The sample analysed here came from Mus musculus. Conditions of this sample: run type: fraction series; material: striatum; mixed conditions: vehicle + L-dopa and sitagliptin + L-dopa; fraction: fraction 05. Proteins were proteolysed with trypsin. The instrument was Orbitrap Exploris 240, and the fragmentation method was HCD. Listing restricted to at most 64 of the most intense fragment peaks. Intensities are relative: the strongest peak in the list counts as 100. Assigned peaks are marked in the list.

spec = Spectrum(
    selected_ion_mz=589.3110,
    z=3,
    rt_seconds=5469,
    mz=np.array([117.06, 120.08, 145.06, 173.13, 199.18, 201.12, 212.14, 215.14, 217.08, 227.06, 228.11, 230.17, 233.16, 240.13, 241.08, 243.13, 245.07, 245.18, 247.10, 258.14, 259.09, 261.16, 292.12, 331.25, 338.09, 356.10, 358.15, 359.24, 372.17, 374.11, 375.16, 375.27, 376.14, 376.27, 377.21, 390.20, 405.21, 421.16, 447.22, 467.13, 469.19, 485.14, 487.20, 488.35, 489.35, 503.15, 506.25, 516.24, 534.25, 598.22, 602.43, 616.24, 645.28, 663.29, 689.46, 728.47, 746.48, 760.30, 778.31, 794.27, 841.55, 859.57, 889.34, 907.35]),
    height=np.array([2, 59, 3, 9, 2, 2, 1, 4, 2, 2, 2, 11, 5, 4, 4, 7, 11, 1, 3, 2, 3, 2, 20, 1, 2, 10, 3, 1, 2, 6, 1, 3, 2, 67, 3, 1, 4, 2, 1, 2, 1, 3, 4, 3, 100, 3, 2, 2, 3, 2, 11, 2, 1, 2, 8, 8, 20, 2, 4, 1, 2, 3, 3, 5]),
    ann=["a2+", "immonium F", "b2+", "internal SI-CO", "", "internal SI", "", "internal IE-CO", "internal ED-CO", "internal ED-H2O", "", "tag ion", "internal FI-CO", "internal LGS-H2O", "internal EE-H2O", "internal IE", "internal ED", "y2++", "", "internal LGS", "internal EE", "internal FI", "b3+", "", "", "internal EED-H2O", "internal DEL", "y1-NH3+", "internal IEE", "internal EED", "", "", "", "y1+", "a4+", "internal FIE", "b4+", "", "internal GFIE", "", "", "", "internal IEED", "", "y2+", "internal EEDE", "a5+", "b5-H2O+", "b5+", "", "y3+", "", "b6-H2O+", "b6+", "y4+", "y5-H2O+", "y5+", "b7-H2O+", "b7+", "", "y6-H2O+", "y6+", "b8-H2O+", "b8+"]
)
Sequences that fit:
* SGFIEEDELGSILK[TMT6plex] (prob. 99%)
Modifications: a TMT 6/10/11-plex tag on K14; Molecular formula: C76[13C]4H129N16[15N]O27; Theoretical neutral mass: 1764.9348 Da; Matched intensity: 93%; Bonds covered: 12 of 13; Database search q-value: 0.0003; Protein: Parvalbumin alpha (Pvalb, P32848); Protein positions: 56-69; Observed mass: 1764.911 Da; Order taken from the database: S1-G2